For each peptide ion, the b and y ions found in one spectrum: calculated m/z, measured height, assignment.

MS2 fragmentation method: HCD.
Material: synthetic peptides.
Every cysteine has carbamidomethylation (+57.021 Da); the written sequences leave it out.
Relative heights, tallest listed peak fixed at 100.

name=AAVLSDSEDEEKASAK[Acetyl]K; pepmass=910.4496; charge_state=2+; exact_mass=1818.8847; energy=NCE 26
143.081=5 <b2>
147.113=6 <y1>
242.150=100 <b3>
317.218=22 <y2>
355.234=32 <b4>
388.255=7 <y3>
442.266=7 <b5>
475.287=17 <y4>
546.325=27 <y5>
557.293=6 <b6>
644.325=5 <b7>
674.420=17 <y6>
689.820=15 <y12²⁺>
733.336=56 <y13²⁺>
789.878=87 <y14²⁺>
803.462=7 <y7>
839.413=67 <y15²⁺>
888.395=7 <b9>
932.505=21 <y8>
1047.532=27 <y9>
1146.480=8 <b11>
1176.574=16 <y10>
1263.606=50 <y11>
1345.612=6 <b13>
1378.633=36 <y12>
1465.665=77 <y13>
1578.749=20 <y14>
1673.786=5 <b16>

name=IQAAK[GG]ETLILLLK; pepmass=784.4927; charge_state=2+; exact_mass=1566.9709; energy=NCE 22
147.113=15 <y1>
242.150=68 <b2>
260.197=20 <y2>
313.187=35 <b3>
373.281=17 <y3>
384.224=22 <b4>
486.365=26 <y4>
592.884=6 <y9²⁺>
598.356=6 <b10²⁺>
626.362=27 <b5>
654.898=17 <b11²⁺>
663.921=98 <y11²⁺>
711.440=11 <b12²⁺>
727.951=55 <y12²⁺>
755.405=10 <b6>
813.581=13 <y7>
942.623=46 <y8>
969.536=7 <b8>
1082.620=20 <b9>
1184.761=32 <y9>
1195.704=16 <b10>
1255.798=42 <y10>
1308.789=17 <b11>
1326.836=100 <y11>
1421.873=7 <b12>

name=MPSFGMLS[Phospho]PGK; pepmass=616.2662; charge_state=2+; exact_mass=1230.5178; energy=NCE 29
147.113=21 <y1>
204.134=9 <y2>
229.101=27 <b2>
301.187=80 <y3>
316.133=27 <b3>
468.185=10 <y4>
550.746=100 <y10²⁺>
712.310=14 <y6>
769.331=52 <y7>
916.400=32 <y8>
1003.432=75 <y9>
1100.485=44 <y10>

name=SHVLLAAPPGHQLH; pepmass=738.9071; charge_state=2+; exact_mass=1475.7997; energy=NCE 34
156.077=17 <y1>
225.098=100 <b2>
269.161=8 <y2>
324.167=95 <b3>
397.219=5 <y3>
437.251=40 <b4>
534.278=6 <y4>
550.335=17 <b5>
591.300=6 <y5>
621.372=17 <b6>
688.353=17 <y6>
692.409=8 <b7>
785.405=97 <y7>
856.442=15 <y8>
886.515=2 <b9>
927.480=12 <y9>
1040.564=11 <y10>
1153.648=10 <y11>
1252.716=4 <y12>

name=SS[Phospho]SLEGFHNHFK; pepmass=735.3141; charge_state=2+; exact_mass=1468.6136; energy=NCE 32
147.113=23 <y1>
255.038=8 <b2>
294.181=43 <y2>
342.070=11 <b3>
431.240=26 <y3>
443.720=11 <y7²⁺>
508.241=18 <y8²⁺>
545.283=31 <y4>
564.783=21 <y9²⁺>
608.299=21 <y10²⁺>
682.342=37 <y5>
829.410=24 <y6>
886.432=100 <y7>
1015.474=75 <y8>
1128.558=24 <y9>
1215.591=9 <y10>

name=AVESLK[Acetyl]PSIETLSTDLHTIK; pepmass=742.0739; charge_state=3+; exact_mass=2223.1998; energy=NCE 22
147.113=3 <y1>
171.113=25 <b2>
300.155=10 <b3>
387.187=5 <b4>
500.271=11 <b5>
670.377=13 <b6>
726.414=2 <y6>
777.922=100 <y14²⁺>
827.462=3 <y7>
862.975=56 <y15²⁺>
914.494=8 <y8>
919.517=13 <y16²⁺>
963.033=38 <y17²⁺>
967.546=3 <b9>
1027.554=36 <y18²⁺>
1128.626=2 <y10>
1257.668=3 <y11>
1554.837=5 <y14>

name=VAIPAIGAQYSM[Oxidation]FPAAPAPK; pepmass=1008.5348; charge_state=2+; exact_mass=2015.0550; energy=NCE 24
171.113=2 <b2>
244.166=6 <y2>
284.197=1 <b3>
412.255=10 <y4>
452.287=6 <b5>
483.293=2 <y5>
565.371=5 <b6>
622.392=2 <b7>
651.382=7 <y7>
693.429=2 <b8>
782.895=4 <y15²⁺>
798.451=2 <y8>
821.488=2 <b9>
866.940=100 <y17²⁺>
923.482=7 <y18²⁺>
945.486=2 <y9>
1032.518=5 <y10>
1195.582=10 <y11>
1323.640=6 <y12>
1365.687=2 <b13>
1394.677=4 <y13>
1451.699=19 <y14>
1533.777=2 <b15>
1564.783=2 <y15>
1604.814=2 <b16>
1635.820=1 <y16>
1732.873=8 <y17>